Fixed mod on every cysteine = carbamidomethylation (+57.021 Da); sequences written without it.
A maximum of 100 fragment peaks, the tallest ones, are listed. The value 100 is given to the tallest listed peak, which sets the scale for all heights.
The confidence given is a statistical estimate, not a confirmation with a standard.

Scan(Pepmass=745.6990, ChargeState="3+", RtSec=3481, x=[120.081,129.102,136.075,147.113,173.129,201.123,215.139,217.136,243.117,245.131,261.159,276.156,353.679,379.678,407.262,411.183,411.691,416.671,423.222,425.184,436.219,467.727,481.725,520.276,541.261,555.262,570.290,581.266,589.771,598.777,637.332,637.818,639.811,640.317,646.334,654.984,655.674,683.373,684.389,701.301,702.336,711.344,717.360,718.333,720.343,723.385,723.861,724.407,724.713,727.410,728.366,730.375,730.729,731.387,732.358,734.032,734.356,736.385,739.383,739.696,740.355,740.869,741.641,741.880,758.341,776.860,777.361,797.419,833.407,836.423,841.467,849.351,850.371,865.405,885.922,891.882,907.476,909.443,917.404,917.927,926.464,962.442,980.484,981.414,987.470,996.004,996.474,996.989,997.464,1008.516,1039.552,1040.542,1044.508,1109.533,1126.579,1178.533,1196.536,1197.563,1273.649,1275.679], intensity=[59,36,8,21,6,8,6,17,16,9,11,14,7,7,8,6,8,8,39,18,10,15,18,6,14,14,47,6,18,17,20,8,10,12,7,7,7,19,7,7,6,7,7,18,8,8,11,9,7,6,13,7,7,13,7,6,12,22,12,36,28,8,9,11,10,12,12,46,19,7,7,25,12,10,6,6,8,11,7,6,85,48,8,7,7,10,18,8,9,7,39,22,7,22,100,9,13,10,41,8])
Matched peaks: y1 = 147.113, y2 = 276.156, y3 = 423.222, y4 = 570.290, y5 = 683.373, y6 = 797.419, y7 = 926.464, y8 = 1039.552, y8 2+ = 520.276, y9 = 1126.579, y10 = 1273.649, y10 2+ = 637.332, b2 = 245.131, b7 = 849.351, b7 2+ = 425.184, b8 = 962.442, b8 2+ = 481.725, b9 = 1109.533, b9 2+ = 555.262, b10 = 1196.536, b10 2+ = 598.777, b13 2+ = 776.860, b14 2+ = 833.407, b16 2+ = 980.484, y1-H2O = 129.102, y7-NH3 = 909.443, y16-NH3 2+ = 987.470, b7-NH3 2+ = 416.671, b10-H2O = 1178.533, b10-H2O 2+ = 589.771, a2 = 217.136, prec-H2O 3+ = 739.696, int. SL-CO = 173.129, int. SL = 201.123, int. LF = 261.159, F immonium = 120.081, b13 2+ M+1 = 777.361
Ranked matches:
* MLKSNDCLFSLENLFFEK, 99%
Formula: C101H155N23O30S2 | Bond coverage: 12 of 17 | Neutral mass: 2234.075 Da | Order taken from the database: M1-L2, K3-C7

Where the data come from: Recorded for this sample: run type: standard. The peptide ions were fragmented by HCD. Source: synthetic peptides.